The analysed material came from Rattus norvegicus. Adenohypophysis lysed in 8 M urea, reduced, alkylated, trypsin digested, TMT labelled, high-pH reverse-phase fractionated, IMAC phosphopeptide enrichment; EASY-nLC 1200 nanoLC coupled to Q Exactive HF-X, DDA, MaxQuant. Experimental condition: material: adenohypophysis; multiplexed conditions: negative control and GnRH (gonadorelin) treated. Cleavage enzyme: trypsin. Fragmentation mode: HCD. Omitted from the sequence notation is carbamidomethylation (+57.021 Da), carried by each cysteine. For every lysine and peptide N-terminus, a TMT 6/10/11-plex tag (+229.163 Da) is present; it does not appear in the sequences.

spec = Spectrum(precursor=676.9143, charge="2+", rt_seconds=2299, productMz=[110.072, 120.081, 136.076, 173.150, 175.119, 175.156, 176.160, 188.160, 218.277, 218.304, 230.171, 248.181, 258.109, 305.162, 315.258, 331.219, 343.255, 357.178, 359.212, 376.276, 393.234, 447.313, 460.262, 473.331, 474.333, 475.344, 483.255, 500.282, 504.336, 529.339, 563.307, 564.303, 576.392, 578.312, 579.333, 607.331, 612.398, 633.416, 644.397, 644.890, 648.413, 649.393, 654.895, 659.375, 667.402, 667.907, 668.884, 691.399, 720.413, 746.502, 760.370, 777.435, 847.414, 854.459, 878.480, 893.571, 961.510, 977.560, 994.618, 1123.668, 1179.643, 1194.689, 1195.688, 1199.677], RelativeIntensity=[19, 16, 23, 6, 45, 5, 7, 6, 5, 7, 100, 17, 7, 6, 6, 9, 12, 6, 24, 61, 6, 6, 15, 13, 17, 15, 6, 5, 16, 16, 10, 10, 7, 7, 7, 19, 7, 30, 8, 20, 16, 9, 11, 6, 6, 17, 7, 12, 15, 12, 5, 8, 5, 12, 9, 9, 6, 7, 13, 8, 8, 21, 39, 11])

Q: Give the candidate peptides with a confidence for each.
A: ETFLGTVK - 99%

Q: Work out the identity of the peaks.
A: 120.081 is F immonium, 230.171 is tag ion, 331.219 is a1, 359.212 is b1, 376.276 is y1, 460.262 is b2, 475.344 is y2, 576.392 is y3, 579.333 is a3, 607.331 is b3, 633.416 is y4, 667.907 is precursor-H2O++, 720.413 is b4, 746.502 is y5, 777.435 is b5, 878.480 is b6, 893.571 is y6, 977.560 is b7, 994.618 is y7
Likely co-fragmented peptide: YNALYPLDR/2 at m/z 677.37, with 175.119 is y1, 500.282 is y4, 578.312 is b3, 691.399 is b4, 854.459 is b5, 961.510 is y8